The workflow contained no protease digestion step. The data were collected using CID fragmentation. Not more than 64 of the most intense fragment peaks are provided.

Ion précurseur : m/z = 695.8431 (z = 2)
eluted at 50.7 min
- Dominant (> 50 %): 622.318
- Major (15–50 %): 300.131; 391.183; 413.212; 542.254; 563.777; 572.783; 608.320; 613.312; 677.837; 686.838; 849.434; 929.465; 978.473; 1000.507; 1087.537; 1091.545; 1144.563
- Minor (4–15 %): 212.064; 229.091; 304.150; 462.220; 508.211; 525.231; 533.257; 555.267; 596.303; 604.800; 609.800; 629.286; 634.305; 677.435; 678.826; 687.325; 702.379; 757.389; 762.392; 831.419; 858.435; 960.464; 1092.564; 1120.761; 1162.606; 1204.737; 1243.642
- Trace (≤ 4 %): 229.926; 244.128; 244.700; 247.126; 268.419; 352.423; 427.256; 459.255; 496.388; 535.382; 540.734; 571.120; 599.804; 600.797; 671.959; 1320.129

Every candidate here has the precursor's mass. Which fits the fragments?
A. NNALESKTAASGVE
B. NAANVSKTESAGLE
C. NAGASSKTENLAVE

NNALESKTAASGVE (A). Ion types: b and y; matched: 25 for A, 2 for B and 5 for C.

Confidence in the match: 0.99
Peak assignments:
- b13++, 622.318
- b10, 1000.507
- b12-H2O++, 563.777
- b13-H2O++, 613.312
- y10, 978.473
- b12++, 572.783
- b9, 929.465
- y9, 849.434
- b11, 1087.537
- y4, 391.183
- b3, 300.131
- parent-H2O++, 686.838
- b4, 413.212
- b5, 542.254
- y11, 1091.545
- b12, 1144.563
- y5, 462.220
- parent-NH3++, 687.325
- y7, 634.305
- y3, 304.150
- y6, 533.257
- b8, 858.435
- b5-NH3, 525.231
- y8, 762.392
- b2, 229.091
- b7, 757.389
- y12, 1162.606
- b13, 1243.642
- b6, 629.286
- y9-H2O, 831.419
- b2-NH3, 212.064
- y10-H2O, 960.464
- y2, 247.126
- int(TAA), 244.128